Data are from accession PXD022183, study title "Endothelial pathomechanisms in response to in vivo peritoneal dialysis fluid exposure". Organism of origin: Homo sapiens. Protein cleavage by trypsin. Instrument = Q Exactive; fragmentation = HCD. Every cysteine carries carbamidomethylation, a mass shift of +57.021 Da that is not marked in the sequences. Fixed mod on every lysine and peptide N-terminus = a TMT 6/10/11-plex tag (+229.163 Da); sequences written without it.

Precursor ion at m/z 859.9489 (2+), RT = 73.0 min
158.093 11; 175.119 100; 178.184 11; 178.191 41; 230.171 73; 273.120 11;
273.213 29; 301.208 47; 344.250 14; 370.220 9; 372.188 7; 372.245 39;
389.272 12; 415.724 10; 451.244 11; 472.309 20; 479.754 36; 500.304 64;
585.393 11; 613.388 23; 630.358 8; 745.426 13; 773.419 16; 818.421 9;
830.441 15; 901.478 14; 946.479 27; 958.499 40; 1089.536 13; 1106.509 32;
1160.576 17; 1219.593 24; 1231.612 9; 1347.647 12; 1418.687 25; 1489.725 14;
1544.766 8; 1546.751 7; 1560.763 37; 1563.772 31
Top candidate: AAQLCGAGMAAVVDR (secure)
Error: +1.5 ppm | Explained intensity: 77% | Bonds covered: 12 of 14 | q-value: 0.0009 | Protein: Hexokinase-2 (HK2, P52789) | Position in protein: 830-844 | Observed mass: 1717.883 Da
Ion assignments: 158.093 is y1-NH3; 175.119 is y1; 230.171 is cleaved tag; 273.120 is y2-NH3; 273.213 is a1; 301.208 is b1; 344.250 is a2; 372.188 is y3-NH3; 372.245 is b2; 472.309 is a3; 500.304 is b3; 585.393 is a4; 613.388 is b4; 630.358 is y6; 745.426 is a5; 773.419 is b5; 818.421 is y8; 830.441 is b6; 901.478 is b7; 946.479 is y10; 958.499 is b8; 1089.536 is b9; 1106.509 is y11; 1160.576 is b10; 1219.593 is y12; 1231.612 is b11; 1347.647 is y13; 1418.687 is y14; 1544.766 is b14